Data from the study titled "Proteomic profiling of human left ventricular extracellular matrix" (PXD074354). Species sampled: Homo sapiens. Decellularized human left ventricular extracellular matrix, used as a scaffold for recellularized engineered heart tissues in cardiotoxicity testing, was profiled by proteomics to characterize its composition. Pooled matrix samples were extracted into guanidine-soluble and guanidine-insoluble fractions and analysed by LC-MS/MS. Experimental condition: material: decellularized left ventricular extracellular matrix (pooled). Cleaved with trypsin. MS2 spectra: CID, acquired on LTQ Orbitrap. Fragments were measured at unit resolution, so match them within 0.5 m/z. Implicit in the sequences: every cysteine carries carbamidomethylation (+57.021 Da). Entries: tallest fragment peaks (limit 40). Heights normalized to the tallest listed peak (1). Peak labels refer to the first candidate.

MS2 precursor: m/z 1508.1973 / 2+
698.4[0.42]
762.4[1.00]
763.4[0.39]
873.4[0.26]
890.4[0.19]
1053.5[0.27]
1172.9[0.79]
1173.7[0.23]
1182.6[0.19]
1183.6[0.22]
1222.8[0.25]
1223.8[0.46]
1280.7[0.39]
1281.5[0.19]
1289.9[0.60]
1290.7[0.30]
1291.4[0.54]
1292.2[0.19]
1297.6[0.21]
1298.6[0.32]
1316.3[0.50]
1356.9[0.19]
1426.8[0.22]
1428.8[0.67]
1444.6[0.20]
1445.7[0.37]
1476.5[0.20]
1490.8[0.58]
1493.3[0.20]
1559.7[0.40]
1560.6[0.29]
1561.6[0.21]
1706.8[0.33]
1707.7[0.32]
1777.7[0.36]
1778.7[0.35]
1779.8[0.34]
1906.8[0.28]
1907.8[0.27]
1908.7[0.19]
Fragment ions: 762.4 y6, 763.4 y6 isotope, 873.4 y7-NH3, 890.4 y7, 1053.5 y8, 1172.9 y20++, 1182.6 y9, 1297.6 y10, 1444.6 y11, 1559.7 y12, 1560.6 y12 isotope, 1706.8 y13, 1707.7 y13 isotope, 1777.7 y14, 1778.7 y14 isotope, 1906.8 y15, 1907.8 y15 isotope
Rank 1: VSVVANTPSGPVEAFDFDEYQPEM[+15.9949]LEK isolated at M+1
Confidence: 0.30
Alternative assignments: VSVVAN[+0.9840]TPSGPVEAFDFDEYQPEM[+15.9949]LEK [0.30]; VSVVAN[+0.9840]TPSGPVEAFDFDEYQP[+15.9949]EMLEK [0.10]
Neutral mass: 3014.380 Da (M+1 peak)